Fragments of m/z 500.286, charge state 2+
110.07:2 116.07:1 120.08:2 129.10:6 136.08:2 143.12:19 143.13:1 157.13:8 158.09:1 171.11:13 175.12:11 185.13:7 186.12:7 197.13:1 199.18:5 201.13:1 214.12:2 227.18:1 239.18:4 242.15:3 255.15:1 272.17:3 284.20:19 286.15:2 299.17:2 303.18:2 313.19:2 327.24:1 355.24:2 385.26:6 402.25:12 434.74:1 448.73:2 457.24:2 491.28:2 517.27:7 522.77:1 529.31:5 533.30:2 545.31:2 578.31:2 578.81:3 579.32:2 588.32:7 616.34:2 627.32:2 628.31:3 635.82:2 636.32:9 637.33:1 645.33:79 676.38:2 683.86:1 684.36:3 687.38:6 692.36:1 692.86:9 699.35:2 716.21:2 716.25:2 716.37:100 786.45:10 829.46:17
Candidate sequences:
- GLIAGADVQR (99%)
Mods: none
Monoisotopic mass: 998.5509 Da
Protein: 3-dehydroquinate synthase (aroB, A0A8S0W3E5)
Position in protein: 286-295
Taxon: Acididesulfobacillus acetoxydans
Stretches of unproven order: G1-L2
Ion assignments: 143.12 [a2] | 157.13 [internal IA-CO] | 158.09 [y1-NH3] | 171.11 [b2] | 175.12 [y1] | 185.13 [internal IA] | 199.18 [internal LI-CO] | 227.18 [internal LI] | 242.15 [internal IAG] | 284.20 [b3] | 286.15 [y2-NH3] | 303.18 [y2] | 313.19 [internal IAGA] | 327.24 [a4] | 355.24 [b4] | 402.25 [y3] | 491.28 [p-H2O++] | 517.27 [y4] | 588.32 [y5] | 627.32 [y6-H2O] | 628.31 [y6-NH3] | 645.33 [y6] | 699.35 [y7-NH3] | 716.37 [y7] | 829.46 [y8]

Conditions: The biological material was derived from Acididesulfobacillus acetoxydans. The sample: strain: DSM 29876; material: cells; medium: anoxic basal medium with glycerol and yeast extract; time: mid-exponential phase; treatment: nitrate as electron acceptor (20 mM nitrate). Enzymatic digestion was performed using trypsin. Tandem mass spectra were obtained on Orbitrap Exploris 480 by means of HCD fragmentation.